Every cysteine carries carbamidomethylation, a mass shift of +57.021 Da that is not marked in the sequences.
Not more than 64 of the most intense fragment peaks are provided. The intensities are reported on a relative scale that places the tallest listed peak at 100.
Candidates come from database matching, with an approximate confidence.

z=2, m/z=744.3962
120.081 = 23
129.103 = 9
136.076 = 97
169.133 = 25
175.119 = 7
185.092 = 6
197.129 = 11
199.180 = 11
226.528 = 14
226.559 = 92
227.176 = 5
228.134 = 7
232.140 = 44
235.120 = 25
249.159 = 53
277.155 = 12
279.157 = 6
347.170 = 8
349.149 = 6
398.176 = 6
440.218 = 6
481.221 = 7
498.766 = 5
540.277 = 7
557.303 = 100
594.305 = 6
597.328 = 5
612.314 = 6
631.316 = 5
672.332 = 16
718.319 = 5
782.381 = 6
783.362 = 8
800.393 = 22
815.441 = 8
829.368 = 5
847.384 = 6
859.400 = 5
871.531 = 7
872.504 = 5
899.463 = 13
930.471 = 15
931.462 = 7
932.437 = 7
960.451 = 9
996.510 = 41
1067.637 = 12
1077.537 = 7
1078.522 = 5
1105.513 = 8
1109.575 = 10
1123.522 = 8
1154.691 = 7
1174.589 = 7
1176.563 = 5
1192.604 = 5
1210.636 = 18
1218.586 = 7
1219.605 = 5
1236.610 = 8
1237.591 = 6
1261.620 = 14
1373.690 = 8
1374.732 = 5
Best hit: LISPFDALQEQAR
ID confidence: highly likely, 90%
Also possible: -
Modifications: none; Elemental formula: C66H106N18O21; Theoretical neutral mass: 1486.7780 Da; Matched intensity: 11%; Bonds covered: 7 of 12; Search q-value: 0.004; Termini: one end was not made by the enzyme; Order not fixed by the main ion series: A7-L8, Q9-A12
Explained peaks:
120.08 → immonium F
175.12 → y1
199.18 → a2
227.18 → b2
631.32 → y5
815.44 → y7
930.47 → y8
1077.54 → y9
1174.59 → y10
1261.62 → y11

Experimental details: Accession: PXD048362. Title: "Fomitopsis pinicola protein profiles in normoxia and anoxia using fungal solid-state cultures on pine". Source species: Fomitopsis pinicola. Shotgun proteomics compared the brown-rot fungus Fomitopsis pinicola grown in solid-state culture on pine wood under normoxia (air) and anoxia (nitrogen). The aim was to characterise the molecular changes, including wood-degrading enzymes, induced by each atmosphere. The digest was prepared with trypsin. Analysis was carried out on Orbitrap Exploris 480.